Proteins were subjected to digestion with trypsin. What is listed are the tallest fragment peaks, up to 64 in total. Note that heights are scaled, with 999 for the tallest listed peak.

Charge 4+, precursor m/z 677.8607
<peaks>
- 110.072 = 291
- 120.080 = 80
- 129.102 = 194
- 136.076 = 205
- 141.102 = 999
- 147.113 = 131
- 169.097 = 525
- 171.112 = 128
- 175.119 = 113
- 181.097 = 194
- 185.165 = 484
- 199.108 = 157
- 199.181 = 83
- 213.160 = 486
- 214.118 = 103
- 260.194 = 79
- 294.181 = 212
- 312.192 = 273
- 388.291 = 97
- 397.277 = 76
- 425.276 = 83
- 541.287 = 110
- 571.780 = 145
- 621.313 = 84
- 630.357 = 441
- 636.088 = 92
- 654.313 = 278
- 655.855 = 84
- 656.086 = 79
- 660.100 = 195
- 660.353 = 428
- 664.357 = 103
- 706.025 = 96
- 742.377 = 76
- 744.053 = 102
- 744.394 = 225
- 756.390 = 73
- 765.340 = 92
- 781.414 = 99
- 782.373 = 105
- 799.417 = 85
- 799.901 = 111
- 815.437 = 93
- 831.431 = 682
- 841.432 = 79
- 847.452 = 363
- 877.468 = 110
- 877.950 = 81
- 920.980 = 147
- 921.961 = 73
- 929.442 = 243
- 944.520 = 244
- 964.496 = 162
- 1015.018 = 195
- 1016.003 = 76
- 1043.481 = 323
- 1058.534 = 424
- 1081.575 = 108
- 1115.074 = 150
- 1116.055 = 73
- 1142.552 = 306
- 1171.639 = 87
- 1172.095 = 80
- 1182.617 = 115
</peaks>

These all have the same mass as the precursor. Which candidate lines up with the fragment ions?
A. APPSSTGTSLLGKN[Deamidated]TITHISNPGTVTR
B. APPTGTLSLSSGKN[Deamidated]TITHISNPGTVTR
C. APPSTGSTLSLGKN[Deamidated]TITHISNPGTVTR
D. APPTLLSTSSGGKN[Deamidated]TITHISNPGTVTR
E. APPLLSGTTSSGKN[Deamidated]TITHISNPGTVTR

Result: D, APPTLLSTSSGGKN[Deamidated]TITHISNPGTVTR. Per candidate, the matched b and y ions number 11 for A, 13 for B, 11 for C, 19 for D and 11 for E.

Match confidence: 0.95
Peak assignments: a(2) 141.10, y(8) 831.43, b(2) 169.10, y(6) 630.36, y(26)^4 M+1 660.35, y(21)^2 1058.53, y(25)^3 847.45, imm H 110.07, internal PTL 312.19, y(9) 944.52, y(7) 744.39, internal PTL-18 294.18, y(20)^2 1015.02, y(26)^4 660.10, internal PT-18 181.10, y(19)^2 964.50, internal PT 199.11, y(22)^2 1115.07, y(18)^2 920.98, internal PT-28 171.11, y(11) 1182.62, y(1) 175.12, y(17)^2 877.47, y(10)^2 541.29, y(10) 1081.58, y(23)^3 781.41, y(21)^3 706.03, internal PTLL 425.28, y(14)^2 756.39